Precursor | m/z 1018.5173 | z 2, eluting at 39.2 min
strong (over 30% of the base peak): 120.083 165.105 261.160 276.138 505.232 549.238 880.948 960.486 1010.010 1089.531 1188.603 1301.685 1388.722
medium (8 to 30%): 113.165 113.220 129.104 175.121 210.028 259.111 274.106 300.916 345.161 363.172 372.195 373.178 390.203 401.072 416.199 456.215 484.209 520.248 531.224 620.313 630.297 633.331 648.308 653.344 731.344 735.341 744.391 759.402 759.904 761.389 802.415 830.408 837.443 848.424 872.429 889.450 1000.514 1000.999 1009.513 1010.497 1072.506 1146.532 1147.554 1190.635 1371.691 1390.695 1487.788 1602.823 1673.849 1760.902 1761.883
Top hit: FQSADVSIVEAQQKDENK - 0.99
Mods: none | Elemental formula: C86H138N24O33 | Monoisotopic mass: 2034.9858 Da | Cleavages seen: 15 of 17 | Residues whose order the peaks leave open: F1-Q2, N17-K18
Assigned peaks: [(120.083, "immonium F"), (129.104, "y1-H2O"), (259.111, "b2-NH3"), (261.160, "y2"), (274.106, "int SAD"), (276.138, "b2"), (345.161, "b3-H2O"), (363.172, "b3"), (372.195, "y3-H2O"), (373.178, "y3-NH3"), (390.203, "y3"), (416.199, "b4-H2O"), (505.232, "y4"), (531.224, "b5-H2O"), (549.238, "b5"), (620.313, "a6"), (630.297, "b6-H2O"), (633.331, "y5"), (648.308, "b6"), (735.341, "b7"), (761.389, "y6"), (830.408, "b8-H2O"), (848.424, "b8"), (872.429, "y16-NH3++"), (880.948, "y16++"), (889.450, "y7"), (960.486, "y8"), (1009.513, "precursor-H2O++"), (1010.010, "precursor-NH3++"), (1072.506, "y9-NH3"), (1089.531, "y9"), (1188.603, "y10"), (1301.685, "y11"), (1371.691, "y12-NH3"), (1388.722, "y12"), (1487.788, "y13"), (1602.823, "y14"), (1673.849, "y15"), (1760.902, "y16")]

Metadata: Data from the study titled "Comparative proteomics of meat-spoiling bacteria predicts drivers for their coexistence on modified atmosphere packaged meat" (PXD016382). The sample: material: bacterial cells; medium: meat simulation medium; time: exponential growth phase. The proteins were cleaved with trypsin. Spectra were recorded on Q Exactive HF-X using HCD fragmentation.